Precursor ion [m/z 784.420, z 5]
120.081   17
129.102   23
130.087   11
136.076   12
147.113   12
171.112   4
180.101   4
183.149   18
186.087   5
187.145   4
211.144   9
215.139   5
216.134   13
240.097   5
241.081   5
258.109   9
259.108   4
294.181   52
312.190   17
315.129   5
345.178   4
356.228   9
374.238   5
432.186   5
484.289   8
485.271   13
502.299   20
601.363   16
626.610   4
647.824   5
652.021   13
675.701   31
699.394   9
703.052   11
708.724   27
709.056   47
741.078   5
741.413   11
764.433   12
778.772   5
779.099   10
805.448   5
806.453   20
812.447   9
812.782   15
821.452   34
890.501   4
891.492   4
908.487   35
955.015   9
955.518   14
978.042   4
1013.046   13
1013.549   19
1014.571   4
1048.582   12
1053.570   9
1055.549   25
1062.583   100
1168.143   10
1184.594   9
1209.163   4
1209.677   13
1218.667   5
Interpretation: SKEFAQ[+0.9840]IIKIGRTHTQDAVPLTLGQEFSGYVQQVK
Estimated probability: 0.30
Not ruled out: SKEFAQIIKIGRTHTQDAVPLTLGQ[+0.9840]EFSGYVQQVK (prob. 0.30); SKEFAQIIKIGRTHTQ[+0.9840]DAVPLTLGQEFSGYVQQVK (prob. 0.25); SKEFAQIIKIGRTHTQDAVPLTLGQEFSGYVQQVK with an M+1 precursor (prob. 0.05)
Protein's organism: Homo sapiens
Peak labels under the best match:
120.081   17 = imm F
129.102   23 = y1-H2O
130.087   11 = y1-NH3
136.076   12 = imm Y
147.113   12 = y1
171.112   4 = internal IG
180.101   4 = n/a
183.149   18 = internal PL-CO
186.087   5 = internal GQ
187.145   4 = internal LT-CO
211.144   9 = internal PL
215.139   5 = internal LT
216.134   13 = b2
240.097   5 = internal QE-H2O
241.081   5 = n/a
258.109   9 = internal QE
259.108   4 = n/a
294.181   52 = internal PLT-H2O
312.190   17 = internal PLT
315.129   5 = internal QDA
345.178   4 = b3
356.228   9 = y3-H2O
374.238   5 = y3
432.186   5 = n/a
484.289   8 = y4-H2O
485.271   13 = y4-NH3
502.299   20 = y4
601.363   16 = y5
626.610   4 = n/a
647.824   5 = y11-H2O++
652.021   13 = n/a
675.701   31 = n/a
699.394   9 = n/a
703.052   11 = n/a
708.724   27 = n/a
709.056   47 = b19+++
741.078   5 = n/a
741.413   11 = b20+++
764.433   12 = y6
778.772   5 = n/a
779.099   10 = b21+++
805.448   5 = n/a
806.453   20 = n/a
812.447   9 = n/a
812.782   15 = b22+++
821.452   34 = y7
890.501   4 = n/a
891.492   4 = n/a
908.487   35 = y8
955.015   9 = n/a
955.518   14 = n/a
978.042   4 = n/a
1013.046   13 = n/a
1013.549   19 = b18++
1014.571   4 = n/a
1048.582   12 = n/a
1053.570   9 = n/a
1055.549   25 = y9
1062.583   100 = n/a
1168.143   10 = b21++
1184.594   9 = y10
1209.163   4 = n/a
1209.677   13 = b22-H2O++
1218.667   5 = b22++

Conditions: Species of origin: Homo sapiens. The protein sample was treated with trypsin for digestion. The fragments were produced by HCD.